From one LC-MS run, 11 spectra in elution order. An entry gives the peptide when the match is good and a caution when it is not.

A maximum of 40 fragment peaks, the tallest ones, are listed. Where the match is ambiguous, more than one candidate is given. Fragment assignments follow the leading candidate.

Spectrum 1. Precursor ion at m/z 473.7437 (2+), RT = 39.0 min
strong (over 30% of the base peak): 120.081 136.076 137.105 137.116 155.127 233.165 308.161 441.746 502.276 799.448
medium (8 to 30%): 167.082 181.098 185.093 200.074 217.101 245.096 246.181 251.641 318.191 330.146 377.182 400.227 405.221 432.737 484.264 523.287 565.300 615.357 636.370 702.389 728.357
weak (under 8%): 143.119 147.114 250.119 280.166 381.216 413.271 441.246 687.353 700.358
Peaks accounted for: 136.076 (immonium Y), 137.116 (y1-H2O), 155.127 (y1), 167.082 (internal-PS-H2O), 181.098 (b2-CH4SO), 185.093 (internal-PS), 217.101 (a2), 245.096 (b2), 251.641 (y4^2+), 318.191 (y2), 381.216 (b4-CH4SO), 400.227 (y7^2+), 405.221 (y3), 441.746 (precursor-CH4SO^2+), 484.264 (y4-H2O), 502.276 (y4), 565.300 (b6-CH4SO), 615.357 (y5), 702.389 (y6), 799.448 (y7)
Top candidate: M[+15.9949]PSLPSYK[+8.0142], high
Theoretical neutral mass: 945.4721 Da | Share of listed intensity explained: 63% | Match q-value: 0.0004 | Precursor neutral mass: 945.473 Da

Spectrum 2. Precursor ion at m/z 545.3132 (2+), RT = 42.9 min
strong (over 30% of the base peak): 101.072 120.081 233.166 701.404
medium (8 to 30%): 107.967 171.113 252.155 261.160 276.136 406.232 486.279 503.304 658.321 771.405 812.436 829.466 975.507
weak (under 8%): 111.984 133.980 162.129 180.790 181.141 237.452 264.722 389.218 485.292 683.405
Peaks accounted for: 101.072 (immonium Q), 120.081 (immonium F), 181.141 (y1), 233.166 (a2), 252.155 (y5^2+), 261.160 (b2), 276.136 (internal-FQ), 389.218 (b3), 406.232 (y8-H2O^2+), 503.304 (y5), 701.404 (y7), 812.436 (y8-NH3), 829.466 (y8)
Top candidate: IFQPTPPGAR[+6.0201], high
Theoretical neutral mass: 1088.6074 Da | Share of listed intensity explained: 74% | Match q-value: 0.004 | Precursor neutral mass: 1088.612 Da

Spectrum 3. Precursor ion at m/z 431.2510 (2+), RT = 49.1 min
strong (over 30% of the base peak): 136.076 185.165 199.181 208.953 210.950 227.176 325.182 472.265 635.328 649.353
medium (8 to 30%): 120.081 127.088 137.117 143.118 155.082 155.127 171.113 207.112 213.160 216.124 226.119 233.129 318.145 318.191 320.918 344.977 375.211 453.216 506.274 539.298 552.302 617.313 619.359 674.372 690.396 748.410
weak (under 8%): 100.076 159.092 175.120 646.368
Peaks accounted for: 136.076 (immonium Y), 137.117 (y1-H2O), 155.127 (y1), 199.181 (a2), 227.176 (b2), 318.145 (internal-YPG), 318.191 (y2), 375.211 (y3), 472.265 (y4), 635.328 (y5), 748.410 (y6)
Top candidate: LLYPGYK[+8.0142], high
Theoretical neutral mass: 860.4887 Da | Share of listed intensity explained: 43% | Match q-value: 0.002 | Precursor neutral mass: 860.487 Da

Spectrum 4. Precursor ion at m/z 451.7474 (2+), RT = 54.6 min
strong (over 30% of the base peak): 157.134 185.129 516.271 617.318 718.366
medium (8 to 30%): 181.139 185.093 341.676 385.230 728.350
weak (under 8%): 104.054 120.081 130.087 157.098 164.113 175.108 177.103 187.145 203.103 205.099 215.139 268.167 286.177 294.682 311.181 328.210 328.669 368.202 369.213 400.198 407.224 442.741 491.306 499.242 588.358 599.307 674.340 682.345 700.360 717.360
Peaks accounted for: 104.054 (immonium M), 120.081 (immonium F), 157.134 (a2), 164.113 (y1-NH3), 175.108 (internal-TT-CO), 177.103 (internal-GF-CO), 181.139 (y1), 185.093 (internal-TT-H2O), 185.129 (b2), 187.145 (internal-LT-CO), 203.103 (internal-TT), 205.099 (internal-GF), 215.139 (internal-LT), 268.167 (b3-H2O), 286.177 (b3), 311.181 (y2-NH3), 328.210 (y2), 368.202 (y3-NH3), 369.213 (b4-H2O), 385.230 (y3), 407.224 (y7-H2O^2+), 442.741 (precursor-H2O^2+), 499.242 (y4-NH3), 516.271 (y4), 599.307 (y5-H2O), 617.318 (y5), 700.360 (y6-H2O), 718.366 (y6)
Top candidate: ALTTMGFR[+6.0201], high
Theoretical neutral mass: 901.4787 Da | Share of listed intensity explained: 86% | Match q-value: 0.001 | Precursor neutral mass: 901.480 Da

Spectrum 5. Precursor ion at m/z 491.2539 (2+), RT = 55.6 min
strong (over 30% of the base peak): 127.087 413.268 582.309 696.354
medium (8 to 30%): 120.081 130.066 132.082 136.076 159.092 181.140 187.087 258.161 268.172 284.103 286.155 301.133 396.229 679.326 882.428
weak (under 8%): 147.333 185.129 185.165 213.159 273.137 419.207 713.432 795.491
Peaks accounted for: 159.092 (immonium W), 181.140 (y1), 258.161 (a2), 268.172 (y2), 286.155 (b2), 396.229 (y3), 582.309 (y4), 679.326 (y5-NH3), 696.354 (y5), 882.428 (y6)
Top candidate: VWNWQSR[+6.0201], high
Theoretical neutral mass: 980.4924 Da | Share of listed intensity explained: 53% | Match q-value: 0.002 | Precursor neutral mass: 980.493 Da

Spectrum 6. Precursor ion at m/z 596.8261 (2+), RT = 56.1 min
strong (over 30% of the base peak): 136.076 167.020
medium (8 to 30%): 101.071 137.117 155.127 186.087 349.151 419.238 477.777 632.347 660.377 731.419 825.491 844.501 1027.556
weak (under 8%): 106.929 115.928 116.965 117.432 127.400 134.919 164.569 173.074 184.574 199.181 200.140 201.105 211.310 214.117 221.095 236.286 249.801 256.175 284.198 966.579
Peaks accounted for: 101.071 (immonium Q), 136.076 (immonium Y), 137.117 (y1-H2O), 155.127 (y1), 221.095 (b2), 256.175 (y2), 349.151 (b3), 419.238 (y3), 477.777 (y8-H2O^2+), 632.347 (y5), 731.419 (y6), 844.501 (y7)
Top candidate: YGQLVNVYTK[+8.0142], high
Theoretical neutral mass: 1191.6379 Da | Share of listed intensity explained: 42% | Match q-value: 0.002 | Precursor neutral mass: 1191.638 Da

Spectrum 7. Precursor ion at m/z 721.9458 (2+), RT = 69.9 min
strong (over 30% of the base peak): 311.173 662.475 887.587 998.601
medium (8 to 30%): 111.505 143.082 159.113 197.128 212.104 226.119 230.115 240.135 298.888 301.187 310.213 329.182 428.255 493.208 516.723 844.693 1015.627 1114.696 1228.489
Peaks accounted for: 143.082 (b2), 212.104 (b3-H2O), 226.119 (internal-QP), 230.115 (b3), 301.187 (a4), 310.213 (internal-PLV), 311.173 (b4-H2O), 329.182 (b4), 428.255 (b5), 662.475 (y6), 887.587 (y8), 998.601 (y9-NH3), 1015.627 (y9), 1114.696 (y10)
Top candidate: AASVVQPQPLVVVK[+8.0142], fairly high
Theoretical neutral mass: 1441.8748 Da | Share of listed intensity explained: 81% | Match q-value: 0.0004 | Precursor neutral mass: 1441.877 Da

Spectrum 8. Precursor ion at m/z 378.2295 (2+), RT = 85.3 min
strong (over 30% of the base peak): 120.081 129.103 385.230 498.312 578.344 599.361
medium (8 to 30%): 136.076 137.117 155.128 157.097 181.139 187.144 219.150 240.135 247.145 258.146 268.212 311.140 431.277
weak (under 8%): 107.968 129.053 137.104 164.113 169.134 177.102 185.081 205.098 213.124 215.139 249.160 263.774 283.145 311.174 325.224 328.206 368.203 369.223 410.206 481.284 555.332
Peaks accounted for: 120.081 (immonium F), 129.103 (a2), 157.097 (b2), 164.113 (y1-NH3), 177.102 (internal-GF-CO), 181.139 (y1), 187.144 (internal-TL-CO), 205.098 (internal-GF), 215.139 (internal-TL), 240.135 (b3-H2O), 258.146 (b3), 328.206 (y2), 368.203 (y3-NH3), 369.223 (precursor-H2O^2+), 385.230 (y3), 481.284 (y4-NH3), 498.312 (y4), 599.361 (y5)
Top candidate: GVTLGFR[+6.0201], high
Theoretical neutral mass: 754.4433 Da | Share of listed intensity explained: 66% | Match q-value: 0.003 | Precursor neutral mass: 754.444 Da

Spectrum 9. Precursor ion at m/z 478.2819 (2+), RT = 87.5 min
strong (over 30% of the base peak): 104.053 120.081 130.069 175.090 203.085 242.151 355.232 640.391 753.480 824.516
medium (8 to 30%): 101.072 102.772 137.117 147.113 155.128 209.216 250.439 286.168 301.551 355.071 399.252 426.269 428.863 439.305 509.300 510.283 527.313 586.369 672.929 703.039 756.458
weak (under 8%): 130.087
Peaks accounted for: 101.072 (immonium Q), 104.053 (immonium M), 137.117 (y1-H2O), 155.128 (y1), 175.090 (a2), 203.085 (b2), 242.151 (internal-LQ), 286.168 (y2), 355.232 (internal-ILQ), 399.252 (y3), 426.269 (internal-AILQ), 509.300 (y4-H2O), 510.283 (y4-NH3), 527.313 (y4), 640.391 (y5), 753.480 (y6), 824.516 (y7)
Top candidate: MAILQIMK[+8.0142], high
Theoretical neutral mass: 954.5486 Da | Share of listed intensity explained: 73% | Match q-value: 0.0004 | Precursor neutral mass: 954.549 Da

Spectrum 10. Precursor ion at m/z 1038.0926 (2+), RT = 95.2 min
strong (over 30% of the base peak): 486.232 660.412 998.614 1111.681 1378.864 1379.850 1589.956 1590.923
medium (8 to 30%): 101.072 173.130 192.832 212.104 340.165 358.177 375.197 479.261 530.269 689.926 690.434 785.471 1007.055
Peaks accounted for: 101.072 (a2), 212.104 (internal-PN), 340.165 (b4-H2O), 358.177 (b4), 479.261 (internal-PNPGI), 486.232 (b5), 660.412 (y6), 689.926 (y13^2+), 690.434 (y13^2+ isotope), 998.614 (y9), 1111.681 (y10), 1378.864 (y13), 1589.956 (y15)
Top candidate: AGQTQPNPGILPIQPALTPR[+6.0201], fairly high
Theoretical neutral mass: 2074.1631 Da | Share of listed intensity explained: 72% | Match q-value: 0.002 | Precursor neutral mass: 2074.171 Da

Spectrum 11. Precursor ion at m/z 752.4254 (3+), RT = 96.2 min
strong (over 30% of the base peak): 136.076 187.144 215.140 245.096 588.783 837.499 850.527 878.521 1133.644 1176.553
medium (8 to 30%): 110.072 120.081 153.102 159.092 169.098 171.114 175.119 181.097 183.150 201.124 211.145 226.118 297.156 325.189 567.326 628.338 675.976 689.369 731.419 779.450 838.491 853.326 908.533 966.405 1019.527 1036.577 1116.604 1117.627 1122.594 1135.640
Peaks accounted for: 175.119 (y1), 226.118 (internal-PAG), 297.156 (internal-PQA), 325.189 (internal-PAGV), 567.326 (y12^2+), 689.369 (y14^2+), 779.450 (b9), 837.499 (y9), 850.527 (a10), 878.521 (b10), 908.533 (y10), 1133.644 (y12)
Top candidate: AAGR[+28.0313]GIPAGVPM[+15.9949]PQAPAGLAGPVR, very low
Precursor neutral mass: 2254.254 Da

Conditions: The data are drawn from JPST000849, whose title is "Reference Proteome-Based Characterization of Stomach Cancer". Organism of origin: Homo sapiens. Conditions of this sample: strain: MKN-45; material: cells; health: stomach cancer; fraction: fraction 7. The proteins were cleaved with trypsin. The spectra come from Q Exactive, and fragmentation was by HCD.